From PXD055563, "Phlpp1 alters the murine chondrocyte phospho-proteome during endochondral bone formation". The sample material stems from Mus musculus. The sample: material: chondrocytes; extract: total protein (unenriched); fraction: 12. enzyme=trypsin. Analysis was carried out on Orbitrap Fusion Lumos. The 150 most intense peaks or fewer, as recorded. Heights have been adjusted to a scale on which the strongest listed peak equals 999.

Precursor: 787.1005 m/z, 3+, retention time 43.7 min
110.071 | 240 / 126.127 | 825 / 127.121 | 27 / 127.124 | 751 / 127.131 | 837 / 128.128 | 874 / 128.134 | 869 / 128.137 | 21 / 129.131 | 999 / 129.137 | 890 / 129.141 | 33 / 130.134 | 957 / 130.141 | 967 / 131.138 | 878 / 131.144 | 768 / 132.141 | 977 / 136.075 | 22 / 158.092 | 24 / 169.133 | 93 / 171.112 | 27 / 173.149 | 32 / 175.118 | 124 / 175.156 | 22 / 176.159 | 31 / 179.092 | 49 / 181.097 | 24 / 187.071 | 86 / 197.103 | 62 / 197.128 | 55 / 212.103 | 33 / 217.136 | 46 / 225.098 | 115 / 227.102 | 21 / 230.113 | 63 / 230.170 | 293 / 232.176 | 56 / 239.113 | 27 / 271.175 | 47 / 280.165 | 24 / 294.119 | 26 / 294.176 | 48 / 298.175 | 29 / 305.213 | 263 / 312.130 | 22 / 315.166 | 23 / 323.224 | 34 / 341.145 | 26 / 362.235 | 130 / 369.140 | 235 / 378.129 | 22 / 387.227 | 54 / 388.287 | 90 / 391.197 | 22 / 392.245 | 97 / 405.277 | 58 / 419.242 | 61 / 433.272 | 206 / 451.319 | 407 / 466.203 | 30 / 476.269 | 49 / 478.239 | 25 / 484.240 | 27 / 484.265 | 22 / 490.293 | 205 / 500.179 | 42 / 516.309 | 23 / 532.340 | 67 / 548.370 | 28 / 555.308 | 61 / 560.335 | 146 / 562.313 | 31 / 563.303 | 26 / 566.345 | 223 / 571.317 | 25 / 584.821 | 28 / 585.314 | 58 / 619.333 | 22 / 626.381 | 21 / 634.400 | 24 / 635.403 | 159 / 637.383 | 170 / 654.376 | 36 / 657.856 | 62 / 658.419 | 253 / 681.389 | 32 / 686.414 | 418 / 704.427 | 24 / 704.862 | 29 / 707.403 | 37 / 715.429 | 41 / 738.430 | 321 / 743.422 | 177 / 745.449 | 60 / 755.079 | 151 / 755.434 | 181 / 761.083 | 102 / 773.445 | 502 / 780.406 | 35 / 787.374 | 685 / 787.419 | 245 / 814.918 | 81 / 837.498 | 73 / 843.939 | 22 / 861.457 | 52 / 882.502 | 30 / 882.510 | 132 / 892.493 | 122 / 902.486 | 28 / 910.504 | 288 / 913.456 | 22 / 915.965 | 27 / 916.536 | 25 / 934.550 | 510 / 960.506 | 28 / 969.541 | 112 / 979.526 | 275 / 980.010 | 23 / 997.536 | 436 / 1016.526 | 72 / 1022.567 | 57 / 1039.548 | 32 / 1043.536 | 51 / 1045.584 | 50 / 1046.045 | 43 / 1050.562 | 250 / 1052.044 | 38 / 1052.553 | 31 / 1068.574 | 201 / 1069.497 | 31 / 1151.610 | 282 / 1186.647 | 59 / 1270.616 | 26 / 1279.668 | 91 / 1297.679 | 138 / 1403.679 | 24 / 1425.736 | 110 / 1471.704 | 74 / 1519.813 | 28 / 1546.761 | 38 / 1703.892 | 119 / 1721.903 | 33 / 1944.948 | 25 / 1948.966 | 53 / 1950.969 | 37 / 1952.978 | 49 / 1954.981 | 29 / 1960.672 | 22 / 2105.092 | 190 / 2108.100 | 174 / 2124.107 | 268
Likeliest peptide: [TMTpro]-QGPVSHSATQQPVTADK[TMTpro]
Probability correct: 0.99
Mass error: +0.3 ppm
Explained intensity: 75%
Bonds covered: 15 of 16
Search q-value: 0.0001
Source protein: WW domain-containing adapter protein with coiled-coil (Wac, Q924H7)
Location: 487-503
Neutral mass: 2358.280 Da
Residues the ladder does not order: P3-V4
Peak annotations: 451.319 (y1) | 566.345 (y2) | 637.383 (y3) | 738.430 (y4) | 837.498 (y5) | 934.550 (y6) | 433.272 (b1) | 490.293 (b2) | 686.414 (b4) | 773.445 (b5) | 910.504 (b6) | 997.536 (b7) | 1068.574 (b8) | 585.314 (b9 2+) | 1297.679 (b10) | 1425.736 (b11) | 916.536 (y6-H2O) | 1045.584 (y7-NH3) | 755.434 (b5-H2O) | 892.493 (b6-H2O) | 979.526 (b7-H2O) | 1050.562 (b8-H2O) | 1151.610 (b9-H2O) | 1279.668 (b10-H2O) | 704.862 (b11-NH3 2+) | 405.277 (a1) | 658.419 (a4) | 745.449 (a5) | 882.510 (a6) | 969.541 (a7) | 169.133 (internal PV-CO) | 187.071 (internal AD) | 197.103 (internal SH-CO) | 197.128 (internal PV) | 212.103 (internal TQ-H2O) | 225.098 (internal SH) | 230.113 (internal TQ) | 280.165 (internal PVT-H2O) | 294.119 (internal SHS-H2O) | 298.175 (internal PVT) | 312.130 (internal SHS) | 484.240 (internal PVTAD) | 110.071 (imm(H)) | 305.213 (whole tag) | 126.127 (reporter ion) | 127.121 (reporter ion) | 127.124 (reporter ion) | 127.131 (reporter ion) | 128.128 (reporter ion) | 128.134 (reporter ion) | 128.137 (reporter ion) | 129.131 (reporter ion) | 129.137 (reporter ion) | 129.141 (reporter ion) | 130.134 (reporter ion) | 130.141 (reporter ion) | 131.138 (reporter ion) | 131.144 (reporter ion) | 132.141 (reporter ion)